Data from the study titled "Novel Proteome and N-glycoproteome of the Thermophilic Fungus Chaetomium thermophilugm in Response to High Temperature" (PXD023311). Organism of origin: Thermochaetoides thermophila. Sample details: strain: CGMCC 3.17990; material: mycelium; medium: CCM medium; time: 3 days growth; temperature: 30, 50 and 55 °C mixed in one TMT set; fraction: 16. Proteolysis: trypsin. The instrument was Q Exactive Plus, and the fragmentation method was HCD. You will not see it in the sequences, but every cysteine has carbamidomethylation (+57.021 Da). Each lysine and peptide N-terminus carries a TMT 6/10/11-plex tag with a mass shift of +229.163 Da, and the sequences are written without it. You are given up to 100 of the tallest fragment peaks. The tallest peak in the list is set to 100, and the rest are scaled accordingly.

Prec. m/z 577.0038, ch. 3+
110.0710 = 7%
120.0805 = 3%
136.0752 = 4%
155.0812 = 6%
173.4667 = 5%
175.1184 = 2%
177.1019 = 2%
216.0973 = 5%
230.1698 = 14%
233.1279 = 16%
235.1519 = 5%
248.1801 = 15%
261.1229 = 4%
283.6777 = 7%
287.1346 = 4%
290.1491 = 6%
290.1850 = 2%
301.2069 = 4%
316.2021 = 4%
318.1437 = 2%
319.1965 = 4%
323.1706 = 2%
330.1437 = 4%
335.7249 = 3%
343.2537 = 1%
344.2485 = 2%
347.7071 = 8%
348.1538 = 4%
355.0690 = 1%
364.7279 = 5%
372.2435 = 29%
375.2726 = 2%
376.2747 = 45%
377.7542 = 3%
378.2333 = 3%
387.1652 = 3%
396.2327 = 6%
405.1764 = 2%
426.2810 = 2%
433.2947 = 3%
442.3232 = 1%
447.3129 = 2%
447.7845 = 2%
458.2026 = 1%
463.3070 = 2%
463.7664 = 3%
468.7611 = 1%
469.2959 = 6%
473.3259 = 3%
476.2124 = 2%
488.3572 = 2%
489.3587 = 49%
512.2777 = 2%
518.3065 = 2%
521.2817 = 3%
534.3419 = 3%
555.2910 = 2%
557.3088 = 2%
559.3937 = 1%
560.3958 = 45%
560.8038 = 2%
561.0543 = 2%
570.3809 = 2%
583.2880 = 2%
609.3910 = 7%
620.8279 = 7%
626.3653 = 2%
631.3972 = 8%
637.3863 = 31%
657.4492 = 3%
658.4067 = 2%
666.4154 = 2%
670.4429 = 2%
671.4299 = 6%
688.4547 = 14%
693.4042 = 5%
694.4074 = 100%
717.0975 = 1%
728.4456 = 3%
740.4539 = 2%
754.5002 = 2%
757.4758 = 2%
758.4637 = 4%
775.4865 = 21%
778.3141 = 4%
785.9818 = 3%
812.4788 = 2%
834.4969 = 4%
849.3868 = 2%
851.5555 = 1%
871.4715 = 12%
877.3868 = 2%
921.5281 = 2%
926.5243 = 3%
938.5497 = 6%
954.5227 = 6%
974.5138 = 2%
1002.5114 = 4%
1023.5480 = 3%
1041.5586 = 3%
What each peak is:
y1 376.2747
y2 489.3587
y3 560.3958
y4 688.4547
y5 775.4865
y6 938.5497
y7++ 518.3065
b1 301.2069
b2 372.2435
b3 469.2959
b5 637.3863
b6 694.4074
b8 954.5227
b9 1041.5586
y4-H2O 670.4429
y4-NH3 671.4299
y5-H2O 757.4758
y5-NH3 758.4637
y6-NH3 921.5281
b9-H2O 1023.5480
a2 344.2485
a5 609.3910
a6 666.4154
a8 926.5243
int GP 155.0812
int SQ 216.0973
int PY-CO 233.1279
int PY 261.1229
int SQA 287.1346
int GPY 318.1437
int PPAG 323.1706
int PYS-H2O 330.1437
int PYS 348.1538
int GPYS 405.1764
int PYSQ 476.2124
int PPAGPY 583.2880
imm(Y) 136.0752
whole tag 230.1698
Interpretation: AAPPAGPYSQAIK (very strong, 99%)
Formula: C74[13C]8H131N17[15N]2O21; Error: -4.6 ppm; Intensity explained: 69%; Bonds covered: 11 of 12; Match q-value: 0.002; Protein match: Uncharacterized protein (CTHT_0059590, G0SET0); Residues: 11-23; Species: Chaetomium thermophilum; Peptide ends: one end was not made by the enzyme; Residues whose order the peaks leave open: P4-A5